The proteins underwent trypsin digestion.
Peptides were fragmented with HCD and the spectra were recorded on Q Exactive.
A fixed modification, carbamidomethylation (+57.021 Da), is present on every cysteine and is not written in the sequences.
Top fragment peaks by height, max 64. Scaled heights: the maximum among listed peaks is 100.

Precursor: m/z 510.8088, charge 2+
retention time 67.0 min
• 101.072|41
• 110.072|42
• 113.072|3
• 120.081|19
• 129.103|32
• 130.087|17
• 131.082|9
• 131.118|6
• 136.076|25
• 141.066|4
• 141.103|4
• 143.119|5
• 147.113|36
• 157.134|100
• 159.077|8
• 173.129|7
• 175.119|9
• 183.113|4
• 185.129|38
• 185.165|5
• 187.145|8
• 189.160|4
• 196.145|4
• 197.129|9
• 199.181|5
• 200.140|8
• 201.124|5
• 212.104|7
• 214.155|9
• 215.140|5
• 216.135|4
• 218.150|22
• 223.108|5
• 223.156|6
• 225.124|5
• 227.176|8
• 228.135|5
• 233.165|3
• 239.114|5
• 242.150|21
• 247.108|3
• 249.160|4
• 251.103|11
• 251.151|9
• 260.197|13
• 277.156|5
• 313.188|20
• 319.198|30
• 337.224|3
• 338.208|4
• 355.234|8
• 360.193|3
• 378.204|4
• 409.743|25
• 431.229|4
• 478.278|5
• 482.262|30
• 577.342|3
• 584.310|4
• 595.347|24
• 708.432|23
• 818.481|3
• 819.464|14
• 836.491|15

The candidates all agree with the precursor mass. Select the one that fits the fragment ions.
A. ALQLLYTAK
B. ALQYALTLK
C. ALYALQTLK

The answer is A, ALQLLYTAK.

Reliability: 99%
Explained peaks: 147.113 is y1 | 218.150 is y2 | 319.198 is y3 | 482.262 is y4 | 595.347 is y5 | 708.432 is y6 | 836.491 is y7 | 185.129 is b2 | 313.188 is b3 | 129.103 is y1-18 | 130.087 is y1-17 | 200.140 is y2-18 | 201.124 is y2-17 | 818.481 is y7-18 | 819.464 is y7-17 | 409.743 is y7-18^2 | 157.134 is a2 | 199.181 is int(LL-28) | 214.155 is int(LQ-28) | 227.176 is int(LL) | 242.150 is int(LQ) | 249.160 is int(LY-28) | 277.156 is int(LY) | 355.234 is int(LQL) | 360.193 is int(LYT-18) | 378.204 is int(LYT) | 101.072 is imm. Q | 136.076 is imm. Y